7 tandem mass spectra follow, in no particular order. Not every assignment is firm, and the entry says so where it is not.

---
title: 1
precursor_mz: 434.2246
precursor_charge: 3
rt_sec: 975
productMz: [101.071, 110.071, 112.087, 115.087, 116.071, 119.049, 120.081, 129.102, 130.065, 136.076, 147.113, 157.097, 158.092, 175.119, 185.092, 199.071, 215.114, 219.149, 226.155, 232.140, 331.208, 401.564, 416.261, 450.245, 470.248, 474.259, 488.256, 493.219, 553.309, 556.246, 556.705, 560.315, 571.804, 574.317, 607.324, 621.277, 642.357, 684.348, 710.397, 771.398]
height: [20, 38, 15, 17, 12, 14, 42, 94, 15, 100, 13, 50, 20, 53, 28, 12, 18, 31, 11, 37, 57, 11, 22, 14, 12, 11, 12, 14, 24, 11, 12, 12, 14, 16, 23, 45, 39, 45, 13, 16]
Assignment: SESPKEPEQLR selected as M+1 (90%)
Modifications: none | Calculated mass: 1298.6466 Da | Share of listed intensity explained: 20%
Marked peaks:
101.071  Q immonium
112.087  R-NH3 immonium
158.092  y(1)-NH3
175.119  y(1)
199.071  b(2)-H2O
416.261  y(3)
450.245  y(7)++
642.357  y(5)
771.398  y(6)

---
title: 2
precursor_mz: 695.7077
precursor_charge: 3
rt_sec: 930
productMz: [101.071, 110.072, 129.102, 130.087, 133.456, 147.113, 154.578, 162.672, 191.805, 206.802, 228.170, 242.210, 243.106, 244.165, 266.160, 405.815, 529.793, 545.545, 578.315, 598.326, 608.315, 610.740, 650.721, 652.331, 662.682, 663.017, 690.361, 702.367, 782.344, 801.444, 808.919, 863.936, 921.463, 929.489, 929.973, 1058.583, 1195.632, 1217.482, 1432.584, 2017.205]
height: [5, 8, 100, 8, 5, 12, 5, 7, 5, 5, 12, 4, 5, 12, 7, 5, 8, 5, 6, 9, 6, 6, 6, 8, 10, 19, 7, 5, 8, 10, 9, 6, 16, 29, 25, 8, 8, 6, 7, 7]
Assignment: VKNQYEKHKEVEAAQGVK (90%)
Modifications: none | Calculated mass: 2084.1015 Da | Share of listed intensity explained: 60% | Species: Homo sapiens
Marked peaks:
101.071  Q immonium
110.072  H immonium
129.102  y(1)-H2O
130.087  y(1)-NH3
147.113  y(1)
228.170  b(2)
529.793  y(10)++
578.315  b(9)++
598.326  y(11)++
662.682  y(17)+++
663.017  y(17)+++ 13C
702.367  y(7)
801.444  y(8)
863.936  y(15)-NH3++
929.489  y(16)++
1058.583  y(10)
1195.632  y(11)

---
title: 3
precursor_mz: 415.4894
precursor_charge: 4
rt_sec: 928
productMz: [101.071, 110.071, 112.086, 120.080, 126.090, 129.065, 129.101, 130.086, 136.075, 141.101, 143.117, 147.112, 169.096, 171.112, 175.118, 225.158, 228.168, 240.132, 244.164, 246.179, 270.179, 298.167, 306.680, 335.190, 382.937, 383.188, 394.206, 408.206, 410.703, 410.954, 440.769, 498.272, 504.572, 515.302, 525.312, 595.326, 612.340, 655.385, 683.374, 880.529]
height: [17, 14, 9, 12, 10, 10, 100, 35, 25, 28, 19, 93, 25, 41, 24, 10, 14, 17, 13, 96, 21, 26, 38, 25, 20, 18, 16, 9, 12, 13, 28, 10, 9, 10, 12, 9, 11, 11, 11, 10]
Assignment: GAPAAATAPAPTAHKAKK (60%)
Marked peaks:
101.071  a(2)
110.071  H immonium
129.065  b(2)
129.101  y(1)-H2O
130.086  y(1)-NH3
147.112  y(1)
240.132  internal APA
440.769  y(8)++
880.529  y(8)

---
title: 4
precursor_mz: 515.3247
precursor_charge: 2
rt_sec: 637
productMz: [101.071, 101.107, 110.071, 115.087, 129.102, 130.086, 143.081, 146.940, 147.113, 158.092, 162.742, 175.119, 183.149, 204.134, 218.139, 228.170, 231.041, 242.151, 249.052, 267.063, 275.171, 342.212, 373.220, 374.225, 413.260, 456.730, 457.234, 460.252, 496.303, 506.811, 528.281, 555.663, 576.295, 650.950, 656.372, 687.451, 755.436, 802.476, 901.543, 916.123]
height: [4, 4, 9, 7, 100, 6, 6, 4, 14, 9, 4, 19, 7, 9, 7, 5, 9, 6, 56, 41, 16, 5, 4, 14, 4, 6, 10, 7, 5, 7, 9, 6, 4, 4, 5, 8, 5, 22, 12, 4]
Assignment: KVDAGGKVKK (99%)
Modifications: none | Calculated mass: 1028.6342 Da | Share of listed intensity explained: 42% | Species: Homo sapiens
Marked peaks:
101.107  a(1)
129.102  y(1)-H2O
130.086  y(1)-NH3
147.113  y(1)
228.170  b(2)
342.212  internal GGKV
506.811  parent-NH3++
528.281  b(6)
656.372  b(7)
687.451  y(7)
755.436  b(8)
802.476  y(8)
901.543  y(9)

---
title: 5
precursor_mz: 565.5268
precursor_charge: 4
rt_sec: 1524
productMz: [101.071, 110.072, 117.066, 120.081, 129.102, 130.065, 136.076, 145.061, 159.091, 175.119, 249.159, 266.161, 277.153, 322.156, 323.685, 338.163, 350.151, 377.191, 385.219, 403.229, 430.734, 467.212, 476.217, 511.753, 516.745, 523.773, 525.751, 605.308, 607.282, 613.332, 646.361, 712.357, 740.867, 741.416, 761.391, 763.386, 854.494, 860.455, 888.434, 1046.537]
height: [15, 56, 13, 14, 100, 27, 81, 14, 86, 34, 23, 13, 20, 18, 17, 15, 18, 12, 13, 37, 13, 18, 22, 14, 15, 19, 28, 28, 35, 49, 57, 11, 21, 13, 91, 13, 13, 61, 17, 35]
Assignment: HKEPGSGSGGGVYWVDSQQKR (90%)
Modifications: none | Calculated mass: 2258.0828 Da | Share of listed intensity explained: 69% | Species: Homo sapiens
Marked peaks:
101.071  Q immonium
110.072  H immonium
117.066  internal GS-CO
136.076  Y immonium
145.061  internal GS
159.091  W immonium
175.119  y(1)
266.161  b(2)
322.156  internal YW-CO
323.685  y(5)++
338.163  b(7)-H2O++
350.151  internal YW
377.191  b(3)-H2O
385.219  internal QQK
430.734  y(7)++
467.212  b(14)+++
476.217  b(11)++
516.745  b(12)-H2O++
523.773  y(8)++
525.751  b(12)++
605.308  y(9)++
607.282  b(13)++
646.361  y(5)
761.391  y(6)
860.455  y(7)
1046.537  y(8)

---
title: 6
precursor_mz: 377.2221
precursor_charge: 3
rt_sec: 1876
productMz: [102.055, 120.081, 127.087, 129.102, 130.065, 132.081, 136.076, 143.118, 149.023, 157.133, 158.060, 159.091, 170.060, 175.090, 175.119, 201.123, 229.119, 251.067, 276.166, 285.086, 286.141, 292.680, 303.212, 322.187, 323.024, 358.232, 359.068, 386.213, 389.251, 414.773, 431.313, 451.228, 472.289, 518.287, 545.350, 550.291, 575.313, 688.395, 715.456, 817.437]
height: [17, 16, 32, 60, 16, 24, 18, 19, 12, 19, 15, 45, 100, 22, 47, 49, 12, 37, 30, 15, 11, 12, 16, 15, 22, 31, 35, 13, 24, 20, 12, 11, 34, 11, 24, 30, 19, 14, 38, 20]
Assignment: WDLGLNKKR (99%)
Modifications: none | Calculated mass: 1128.6404 Da | Share of listed intensity explained: 27% | Species: Homo sapiens
Marked peaks:
159.091  W immonium
175.119  y(1)
286.141  internal DLG
303.212  y(2)
358.232  y(6)++
414.773  y(7)++
431.313  y(3)
472.289  y(8)++
545.350  y(4)
715.456  y(6)

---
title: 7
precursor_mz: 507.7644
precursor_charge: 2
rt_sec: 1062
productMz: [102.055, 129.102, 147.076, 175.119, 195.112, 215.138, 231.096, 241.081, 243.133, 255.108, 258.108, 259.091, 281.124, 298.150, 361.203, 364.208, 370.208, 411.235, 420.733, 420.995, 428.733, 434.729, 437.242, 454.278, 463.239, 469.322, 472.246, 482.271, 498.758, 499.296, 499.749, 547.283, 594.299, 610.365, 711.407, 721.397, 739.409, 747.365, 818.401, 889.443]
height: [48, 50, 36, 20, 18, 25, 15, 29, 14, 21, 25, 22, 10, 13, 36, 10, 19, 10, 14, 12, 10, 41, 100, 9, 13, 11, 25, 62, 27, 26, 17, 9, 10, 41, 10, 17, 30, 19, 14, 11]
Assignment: TSSEPPAGLR (90%)
Modifications: none | Calculated mass: 1013.5142 Da | Share of listed intensity explained: 28% | Species: Homo sapiens
Marked peaks:
102.055  E immonium
175.119  y(1)
258.108  b(3)-H2O
361.203  y(7)-H2O++
370.208  y(7)++
498.758  parent-H2O++
610.365  y(6)
721.397  y(7)-H2O
739.409  y(7)

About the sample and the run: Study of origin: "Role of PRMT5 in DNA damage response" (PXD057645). Sampled organism(s): Homo sapiens. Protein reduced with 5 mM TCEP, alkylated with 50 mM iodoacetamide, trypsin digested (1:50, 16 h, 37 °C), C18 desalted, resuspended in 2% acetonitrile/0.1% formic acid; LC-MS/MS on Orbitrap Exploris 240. The digesting enzyme was trypsin. Spectra were recorded on Orbitrap Exploris 240 using HCD fragmentation.